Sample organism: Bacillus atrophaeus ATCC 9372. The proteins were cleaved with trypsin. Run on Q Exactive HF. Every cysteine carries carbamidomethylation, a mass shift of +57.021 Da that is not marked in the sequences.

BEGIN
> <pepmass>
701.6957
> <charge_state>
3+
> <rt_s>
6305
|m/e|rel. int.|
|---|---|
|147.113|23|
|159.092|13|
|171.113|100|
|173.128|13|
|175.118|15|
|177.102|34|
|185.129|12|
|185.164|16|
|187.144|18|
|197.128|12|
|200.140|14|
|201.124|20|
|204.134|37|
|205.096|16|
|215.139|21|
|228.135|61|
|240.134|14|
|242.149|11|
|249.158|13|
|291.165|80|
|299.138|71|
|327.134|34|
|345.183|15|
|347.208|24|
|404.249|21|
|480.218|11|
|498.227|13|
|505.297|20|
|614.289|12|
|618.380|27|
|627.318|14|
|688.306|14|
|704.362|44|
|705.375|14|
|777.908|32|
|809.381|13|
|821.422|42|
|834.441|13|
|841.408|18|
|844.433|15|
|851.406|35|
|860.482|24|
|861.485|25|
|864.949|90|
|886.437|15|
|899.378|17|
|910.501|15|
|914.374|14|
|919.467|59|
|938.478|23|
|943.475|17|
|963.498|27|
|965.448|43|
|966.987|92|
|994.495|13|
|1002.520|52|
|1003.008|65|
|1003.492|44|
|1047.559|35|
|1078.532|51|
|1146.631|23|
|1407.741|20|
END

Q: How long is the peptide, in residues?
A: It contains 21 residues.

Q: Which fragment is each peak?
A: 147.11 y1, 204.13 y2, 291.17 y3, 404.25 y4, 505.30 y5, 618.38 y6, 919.47 y9, 1047.56 y10, 1146.63 y11, 1407.74 y14, 777.91 y15²⁺, 821.42 y16²⁺, 864.95 y17²⁺, 938.48 y18²⁺, 966.99 y19²⁺, 171.11 b2, 228.14 b3, 844.43 y8-H2O, 841.41 b17-H2O²⁺, 200.14 a3, 173.13 int IS-CO, 177.10 int GF-CO, 187.14 int LT-CO, 197.13 int LT-H2O, 201.12 int IS, 205.10 int GF, 215.14 int LT

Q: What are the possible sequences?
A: VAGFSSFGGFVKGEDLTISGK
Conf.: almost certain, 99%

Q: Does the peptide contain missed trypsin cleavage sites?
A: The number of missed sites is 1: after K12.